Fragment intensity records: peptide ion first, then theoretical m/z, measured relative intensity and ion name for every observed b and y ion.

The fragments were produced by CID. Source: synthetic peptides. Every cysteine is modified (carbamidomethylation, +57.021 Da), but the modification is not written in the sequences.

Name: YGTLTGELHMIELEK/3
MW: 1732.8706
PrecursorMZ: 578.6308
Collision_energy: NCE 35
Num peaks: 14
221.092 10 b(2)
322.140 14 b(3)
389.239 14 y(3)
450.236 10 y(7)++
506.778 52 y(8)++
518.282 43 y(4)
536.271 5 b(5)
599.810 71 y(10)++
631.366 10 y(5)
650.334 86 y(11)++
706.876 48 y(12)++
757.400 100 y(13)++
762.407 14 y(6)
785.911 71 y(14)++

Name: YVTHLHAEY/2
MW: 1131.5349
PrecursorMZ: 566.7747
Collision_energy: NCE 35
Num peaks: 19
182.081 14 y(1)
263.139 6 b(2)
311.124 2 y(2)
376.198 2 b(6)++
382.161 2 y(3)
411.716 8 b(7)++
435.709 10 y(7)++
476.238 100 b(8)++
485.243 18 y(8)++
501.246 4 b(4)
519.220 6 y(4)
614.330 4 b(5)
632.304 4 y(5)
751.389 6 b(6)
769.363 4 y(6)
822.426 14 b(7)
870.410 18 y(7)
951.468 10 b(8)
969.479 4 y(8)

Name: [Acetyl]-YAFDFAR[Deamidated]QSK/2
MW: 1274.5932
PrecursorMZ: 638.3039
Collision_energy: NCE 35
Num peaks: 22
234.145 25 y(2)
277.118 45 b(2)
295.666 1 y(5)++
362.203 52 y(3)
424.187 51 b(3)
426.714 2 y(7)++
500.248 33 y(8)++
519.289 45 y(4)
521.735 1 b(8)++
535.767 81 y(9)++
539.214 42 b(4)
565.251 4 b(9)++
590.326 49 y(5)
686.282 50 b(5)
737.394 43 y(6)
757.319 100 b(6)
852.421 87 y(7)
914.404 3 b(7)
999.489 40 y(8)
1042.463 28 b(8)
1070.526 7 y(9)
1129.495 60 b(9)

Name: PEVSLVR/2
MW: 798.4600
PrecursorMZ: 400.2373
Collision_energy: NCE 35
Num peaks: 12
175.119 6 y(1)
227.103 44 b(2)
274.187 4 y(2)
287.190 2 y(5)++
326.171 13 b(3)
387.271 5 y(3)
413.203 1 b(4)
474.303 39 y(4)
526.287 2 b(5)
573.372 100 y(5)
625.356 2 b(6)
702.414 21 y(6)

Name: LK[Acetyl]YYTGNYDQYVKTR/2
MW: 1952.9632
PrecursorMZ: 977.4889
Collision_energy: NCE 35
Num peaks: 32
276.167 2 y(2)
284.197 11 b(2)
404.262 25 y(3)
447.260 31 b(3)
503.330 14 y(4)
523.253 2 b(8)++
580.767 2 b(9)++
610.324 6 b(4)
622.307 2 y(10)++
666.393 20 y(5)
672.831 5 y(11)++
711.371 5 b(5)
754.362 15 y(12)++
768.393 3 b(6)
794.452 85 y(6)
835.894 100 y(13)++
882.436 5 b(7)
909.479 32 y(7)
920.947 11 y(14)++
1045.499 7 b(8)
1072.542 29 y(8)
1160.526 20 b(9)
1186.585 21 y(9)
1243.607 86 y(10)
1288.584 4 b(10)
1344.654 77 y(11)
1451.648 4 b(11)
1507.718 48 y(12)
1550.716 9 b(12)
1670.781 44 y(13)
1678.811 2 b(13)
1779.859 4 b(14)

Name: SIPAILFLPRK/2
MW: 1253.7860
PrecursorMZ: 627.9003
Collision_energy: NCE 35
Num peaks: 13
400.267 4 y(3)
443.797 2 y(7)++
482.297 1 b(5)
513.351 4 y(4)
527.842 100 y(9)++
554.847 8 b(10)++
584.384 2 y(10)++
595.381 3 b(6)
660.419 10 y(5)
742.450 1 b(7)
773.503 9 y(6)
886.587 3 y(7)
1054.677 5 y(9)

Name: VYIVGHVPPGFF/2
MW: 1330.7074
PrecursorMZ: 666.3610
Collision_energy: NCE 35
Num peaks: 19
263.139 8 b(2)
313.155 14 y(2)
376.223 7 b(3)
467.229 13 y(4)
475.292 3 b(4)
510.287 5 b(10)++
532.313 1 b(5)
535.295 7 y(10)++
564.282 37 y(5)
583.821 100 b(11)++
616.827 2 y(11)++
768.440 32 b(7)
800.409 2 y(7)
857.430 14 y(8)
865.493 11 b(8)
956.499 11 y(9)
1019.567 21 b(10)
1069.583 9 y(10)
1166.636 11 b(11)

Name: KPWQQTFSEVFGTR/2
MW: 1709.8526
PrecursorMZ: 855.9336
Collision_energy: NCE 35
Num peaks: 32
276.167 1 y(2)
333.188 8 y(3)
412.234 13 b(3)
471.738 1 y(8)++
480.257 20 y(4)
502.253 3 b(8)++
522.261 5 y(9)++
540.293 11 b(4)
579.325 33 y(5)
586.291 2 y(10)++
650.320 5 y(11)++
668.352 8 b(5)
708.367 13 y(6)
718.354 1 b(12)++
743.360 15 y(12)++
768.878 2 b(13)++
769.399 7 b(6)
791.886 81 y(13)++
795.400 37 y(7)
916.468 6 b(7)
942.468 33 y(8)
1003.500 3 b(8)
1043.516 59 y(9)
1132.542 13 b(9)
1171.574 57 y(10)
1231.611 12 b(10)
1299.633 100 y(11)
1378.679 8 b(11)
1435.700 3 b(12)
1485.712 61 y(12)
1536.748 3 b(13)
1582.765 20 y(13)

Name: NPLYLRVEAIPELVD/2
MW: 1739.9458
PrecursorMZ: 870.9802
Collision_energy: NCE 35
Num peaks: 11
572.293 61 y(5)
685.377 5 y(6)
698.385 3 b(12)++
754.927 13 b(13)++
756.414 3 y(7)
757.436 2 b(6)
804.461 21 b(14)++
856.504 1 b(7)
985.547 5 b(8)
1056.584 7 b(9)
1169.668 100 b(10)

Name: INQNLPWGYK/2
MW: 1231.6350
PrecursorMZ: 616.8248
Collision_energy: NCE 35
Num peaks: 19
228.134 7 b(2)
310.176 3 y(2)
325.668 1 y(5)++
356.193 8 b(3)
367.198 10 y(3)
470.236 15 b(4)
503.261 19 y(8)++
553.277 13 y(4)
560.283 30 y(9)++
583.320 26 b(5)
650.330 100 y(5)
680.373 5 b(6)
763.414 21 y(6)
866.452 3 b(7)
877.457 27 y(7)
923.473 1 b(8)
1005.515 29 y(8)
1086.537 9 b(9)
1119.558 4 y(9)

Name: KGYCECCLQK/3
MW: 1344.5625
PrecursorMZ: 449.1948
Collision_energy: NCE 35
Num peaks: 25
147.113 14 y(1)
175.097 3 b(3)++
186.124 2 b(2)
255.112 2 b(4)++
274.647 3 y(4)++
275.171 9 y(2)
319.634 18 b(5)++
349.187 5 b(3)
354.662 8 y(5)++
388.255 8 y(3)
399.649 20 b(6)++
419.183 11 y(6)++
479.664 6 b(7)++
499.199 4 y(7)++
509.218 12 b(4)
536.206 18 b(8)++
548.286 19 y(4)
580.730 6 y(8)++
600.236 100 b(9)++
609.241 5 y(9)++
638.260 7 b(5)
708.317 9 y(5)
798.291 2 b(6)
958.322 2 b(7)
1071.406 3 b(8)

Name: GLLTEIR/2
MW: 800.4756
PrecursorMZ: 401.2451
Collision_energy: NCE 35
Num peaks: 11
171.113 32 b(2)
175.119 10 y(1)
284.197 34 b(3)
288.203 15 y(2)
316.192 52 y(5)++
385.245 15 b(4)
417.246 22 y(3)
514.287 8 b(5)
518.293 89 y(4)
627.371 6 b(6)
631.377 100 y(5)

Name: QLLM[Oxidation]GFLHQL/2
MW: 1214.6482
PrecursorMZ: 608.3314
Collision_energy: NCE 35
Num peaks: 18
242.150 21 b(2)
260.160 11 y(2)
355.234 11 b(3)
397.219 74 y(3)
431.218 26 y(7)++
478.755 16 b(8)++
487.760 53 y(8)++
502.269 5 b(4)
510.303 63 y(4)
542.784 58 b(9)++
559.291 5 b(5)
657.372 16 y(5)
706.359 11 b(6)
714.393 100 y(6)
819.443 16 b(7)
861.429 37 y(7)
956.502 5 b(8)
974.513 32 y(8)

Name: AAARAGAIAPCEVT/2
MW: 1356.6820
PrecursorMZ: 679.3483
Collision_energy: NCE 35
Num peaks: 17
219.134 2 y(2)
370.220 2 b(4)
441.257 1 b(5)
498.278 1 b(6)
508.207 1 y(4)
569.315 17 b(7)
570.285 17 b(12)++
605.260 55 y(5)
608.311 3 y(12)++
619.819 100 b(13)++
682.399 2 b(8)
753.437 66 b(9)
789.381 3 y(7)
860.418 1 y(8)
988.477 2 y(10)
1010.520 2 b(11)
1139.563 8 b(12)